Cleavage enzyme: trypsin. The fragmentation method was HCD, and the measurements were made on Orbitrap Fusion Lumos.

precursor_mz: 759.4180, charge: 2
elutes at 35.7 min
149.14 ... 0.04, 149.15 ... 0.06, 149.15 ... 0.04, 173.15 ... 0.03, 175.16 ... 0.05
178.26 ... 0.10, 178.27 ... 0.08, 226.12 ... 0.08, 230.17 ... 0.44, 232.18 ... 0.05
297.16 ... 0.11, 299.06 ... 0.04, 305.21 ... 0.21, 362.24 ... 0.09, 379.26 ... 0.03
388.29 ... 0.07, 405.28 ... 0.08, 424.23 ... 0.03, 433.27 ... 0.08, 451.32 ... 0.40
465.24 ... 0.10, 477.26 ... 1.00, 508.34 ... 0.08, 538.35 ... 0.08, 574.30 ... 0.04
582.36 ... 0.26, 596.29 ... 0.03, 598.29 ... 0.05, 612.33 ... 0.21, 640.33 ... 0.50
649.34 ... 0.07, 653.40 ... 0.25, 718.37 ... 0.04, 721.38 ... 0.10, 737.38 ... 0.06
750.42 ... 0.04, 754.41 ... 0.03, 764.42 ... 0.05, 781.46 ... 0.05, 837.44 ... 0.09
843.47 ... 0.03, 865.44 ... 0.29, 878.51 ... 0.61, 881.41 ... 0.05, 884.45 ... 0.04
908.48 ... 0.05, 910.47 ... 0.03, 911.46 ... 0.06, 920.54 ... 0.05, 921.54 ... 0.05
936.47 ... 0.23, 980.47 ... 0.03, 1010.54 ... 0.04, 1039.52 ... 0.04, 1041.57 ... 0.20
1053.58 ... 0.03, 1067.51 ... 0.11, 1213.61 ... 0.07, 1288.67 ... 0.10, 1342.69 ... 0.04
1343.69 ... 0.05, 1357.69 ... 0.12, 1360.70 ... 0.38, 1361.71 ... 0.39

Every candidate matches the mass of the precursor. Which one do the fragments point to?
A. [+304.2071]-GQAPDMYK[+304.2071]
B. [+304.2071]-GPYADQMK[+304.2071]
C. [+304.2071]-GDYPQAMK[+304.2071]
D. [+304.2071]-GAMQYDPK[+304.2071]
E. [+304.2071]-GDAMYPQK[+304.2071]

Chosen: C ([+304.2071]-GDYPQAMK[+304.2071]).

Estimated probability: 0.99
Assigned peaks: {"int PQ": 226.12, "int PQA": 297.16, "tag ion": 305.21, "b1": 362.24, "y1": 451.32, "b2": 477.26, "y2": 582.36, "a3": 612.33, "b3": 640.33, "y3": 653.40, "b4": 737.38, "parent-H2O(2+)": 750.42, "y4-NH3": 764.42, "y4": 781.46, "a5": 837.44, "b5": 865.44, "y5": 878.51, "a6": 908.48, "b6": 936.47, "a7": 1039.52, "y6": 1041.57, "b7": 1067.51}